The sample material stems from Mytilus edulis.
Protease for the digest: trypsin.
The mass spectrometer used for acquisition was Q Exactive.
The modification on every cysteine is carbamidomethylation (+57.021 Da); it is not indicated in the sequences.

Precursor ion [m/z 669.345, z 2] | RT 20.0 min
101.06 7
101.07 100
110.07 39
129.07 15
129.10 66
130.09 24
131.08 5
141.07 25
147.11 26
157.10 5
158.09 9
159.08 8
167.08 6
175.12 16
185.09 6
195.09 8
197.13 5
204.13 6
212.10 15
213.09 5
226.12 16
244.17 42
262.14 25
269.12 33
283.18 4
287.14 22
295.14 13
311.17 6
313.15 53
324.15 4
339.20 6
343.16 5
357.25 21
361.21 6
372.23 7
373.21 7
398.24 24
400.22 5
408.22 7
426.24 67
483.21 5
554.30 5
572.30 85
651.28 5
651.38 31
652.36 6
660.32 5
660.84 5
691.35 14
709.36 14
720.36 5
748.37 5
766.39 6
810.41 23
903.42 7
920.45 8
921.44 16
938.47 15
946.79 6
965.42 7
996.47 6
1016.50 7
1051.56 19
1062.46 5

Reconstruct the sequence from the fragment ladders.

Precursor neutral mass is 1336.675 Da (m/z 669.345, charge state 2+).

Reading from the C-terminal end, the y series starts at water plus a proton (19.018):
y1 147.11: +128.09 = K
y2 262.14: +115.03 = D
y3 361.21: +99.07 = V
y5 572.30: +211.09 = possibly N + P (order not shown)
y6 709.36: +137.06 = H
y7 810.41: +101.05 = T
y8 938.47: +128.06 = Q
y9 1051.56: +113.09 = L/I
Intact peptide (MH+) less the final y ion: 286.12 = a gap that this step does not resolve

b series, N-terminal end first, starting from the mass of a proton (1.007):
b2 159.08: +158.07 = possibly A + S, or G + T (order not shown)
b3 287.14: +128.06 = Q
b4 400.22: +113.08 = L/I
b ion 766.39: +366.17 = a gap that this step does not resolve

Together the steps give [158.07 Da]QLQTH[211.09 Da]VDK, with each open stretch written as its mass. Each L may be isoleucine.

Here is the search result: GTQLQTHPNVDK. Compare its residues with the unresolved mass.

Gap 158.07 -> GT (158.069)
Gap 211.09 -> PN (211.096)
Total: 1336.674 Da calculated, 1336.675 Da from the precursor.

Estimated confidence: confident, 99%
Labelled peaks: 147.11 y1 | 262.14 y2 | 361.21 y3 | 572.30 y5 | 709.36 y6 | 810.41 y7 | 938.47 y8 | 1051.56 y9 | 159.08 b2 | 287.14 b3 | 400.22 b4 | 766.39 b7 | 129.10 y1-H2O | 130.09 y1-NH3 | 554.30 y5-H2O | 691.35 y6-H2O | 920.45 y8-H2O | 921.44 y8-NH3 | 141.07 b2-H2O | 269.12 b3-H2O | 748.37 b7-H2O | 131.08 a2 | 660.84 parent-NH3(2+) | 212.10 internal PN | 311.17 internal PNV | 101.07 Imm-Q | 110.07 Imm-H